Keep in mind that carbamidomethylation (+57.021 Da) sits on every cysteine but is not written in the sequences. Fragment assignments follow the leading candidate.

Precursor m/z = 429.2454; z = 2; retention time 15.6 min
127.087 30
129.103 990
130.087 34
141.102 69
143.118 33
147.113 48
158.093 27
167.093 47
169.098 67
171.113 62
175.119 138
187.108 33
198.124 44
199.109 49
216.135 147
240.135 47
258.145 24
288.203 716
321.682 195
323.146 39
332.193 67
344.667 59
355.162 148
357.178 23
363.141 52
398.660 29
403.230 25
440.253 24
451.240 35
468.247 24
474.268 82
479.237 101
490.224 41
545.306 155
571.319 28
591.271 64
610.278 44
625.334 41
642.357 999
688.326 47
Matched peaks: 175.12 is y1, 288.20 is y2, 403.23 is y3, 474.27 is y4, 545.31 is y5, 642.36 is y6, 321.68 is y6++, 216.14 is b2, 158.09 is y1-NH3, 625.33 is y6-NH3, 198.12 is b2-H2O, 199.11 is b2-NH3, 141.10 is internal PA-CO, 169.10 is internal PA, 240.14 is internal PAA, 355.16 is internal PAAD, 468.25 is internal PAADI
Plausible peptides:
#1 SKPAADIR (99%)
Molecular formula: C36H64N12O12 | Error: -0.5 ppm | Cleavages seen: 6 of 7 | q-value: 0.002 | Protein match: Cell adhesion molecule 2 (CADM2, Q8N3J6) | Position in protein: 151-158 | Species: Homo sapiens | Measured neutral mass: 856.476 Da | Termini: one end was not made by the enzyme

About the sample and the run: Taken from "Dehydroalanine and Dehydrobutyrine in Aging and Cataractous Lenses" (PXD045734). The sample is from Homo sapiens. The sample: material: lens fiber cells; extract: urea-insoluble fraction. enzyme=trypsin. Instrument: Q Exactive; fragmentation: HCD.